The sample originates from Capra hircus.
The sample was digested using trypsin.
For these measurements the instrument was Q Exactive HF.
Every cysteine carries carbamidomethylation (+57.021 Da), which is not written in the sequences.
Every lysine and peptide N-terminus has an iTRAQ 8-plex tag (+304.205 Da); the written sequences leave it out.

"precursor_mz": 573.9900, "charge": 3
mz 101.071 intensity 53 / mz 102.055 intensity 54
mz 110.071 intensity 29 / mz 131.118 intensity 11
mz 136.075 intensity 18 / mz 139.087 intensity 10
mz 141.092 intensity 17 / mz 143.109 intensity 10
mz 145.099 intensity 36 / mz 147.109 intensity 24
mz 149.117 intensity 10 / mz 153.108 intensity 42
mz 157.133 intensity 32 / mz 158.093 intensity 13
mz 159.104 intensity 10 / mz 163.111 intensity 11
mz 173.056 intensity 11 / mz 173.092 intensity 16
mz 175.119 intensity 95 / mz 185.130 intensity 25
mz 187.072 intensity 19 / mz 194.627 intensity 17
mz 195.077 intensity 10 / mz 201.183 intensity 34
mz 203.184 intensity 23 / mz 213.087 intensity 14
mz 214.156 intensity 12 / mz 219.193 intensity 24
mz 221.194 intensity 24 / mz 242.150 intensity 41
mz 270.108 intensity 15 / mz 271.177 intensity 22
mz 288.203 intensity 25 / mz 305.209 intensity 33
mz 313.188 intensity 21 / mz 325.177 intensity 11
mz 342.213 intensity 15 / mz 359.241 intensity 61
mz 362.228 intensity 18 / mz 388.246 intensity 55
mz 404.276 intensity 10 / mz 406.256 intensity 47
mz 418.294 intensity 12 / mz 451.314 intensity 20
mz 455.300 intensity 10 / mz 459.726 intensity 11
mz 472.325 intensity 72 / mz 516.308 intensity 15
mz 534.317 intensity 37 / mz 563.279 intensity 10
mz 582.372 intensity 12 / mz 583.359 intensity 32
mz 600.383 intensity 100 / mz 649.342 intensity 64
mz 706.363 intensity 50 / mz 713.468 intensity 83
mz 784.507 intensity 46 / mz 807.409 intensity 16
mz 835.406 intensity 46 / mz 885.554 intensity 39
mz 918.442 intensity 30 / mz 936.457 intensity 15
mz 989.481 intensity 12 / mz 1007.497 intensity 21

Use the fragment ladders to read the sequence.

Given a precursor m/z of 573.9900 and a charge of 3+, the neutral mass equals 1718.948 Da.

y series, read from the C-terminus, starting from water plus a proton (19.018):
y1 175.119: +156.101 = R
y2 288.203: +113.084 = L/I
y3 359.241: +71.038 = A
y4 472.325: +113.084 = L/I
y5 600.383: +128.058 = Q
y6 713.468: +113.085 = L/I
y7 784.507: +71.039 = A
y8 885.554: +101.047 = T
What remains between the final y ion and the whole peptide (MH+)? 834.40 = residues not identified by this step

Reading from the N-terminal end, the b series starts at a proton (1.007):
b1 406.256: +405.249 = T with the terminal +304.21
b2 534.317: +128.061 = Q
b3 649.342: +115.025 = D
b4 706.363: +57.021 = G
b5 835.406: +129.043 = E
b6 936.457: +101.051 = T
b7 1007.497: +71.040 = A

This spectrum was matched to TQDGETALQLAIR, which has a computed mass of 1718.947 Da. Note that the steps do not separate L from I.

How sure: 0.99
Fragment assignments: 101.07 is imm Q | 102.06 is imm E | 145.10 is internal TA-CO | 157.13 is internal AL-CO | 158.09 is y1-NH3 | 173.06 is internal DG | 173.09 is internal TA | 175.12 is y1 | 185.13 is internal AL | 187.07 is internal GE | 214.16 is internal LQ-CO | 242.15 is internal LQ | 271.18 is y2-NH3 | 288.20 is y2 | 313.19 is internal ALQ | 342.21 is y3-NH3 | 359.24 is y3 | 406.26 is b1 | 455.30 is y4-NH3 | 472.33 is y4 | 516.31 is b2-H2O | 534.32 is b2 | 583.36 is y5-NH3 | 600.38 is y5 | 649.34 is b3 | 706.36 is b4 | 713.47 is y6 | 784.51 is y7 | 835.41 is b5 | 885.55 is y8 | 918.44 is b6-H2O | 936.46 is b6 | 989.48 is b7-H2O | 1007.50 is b7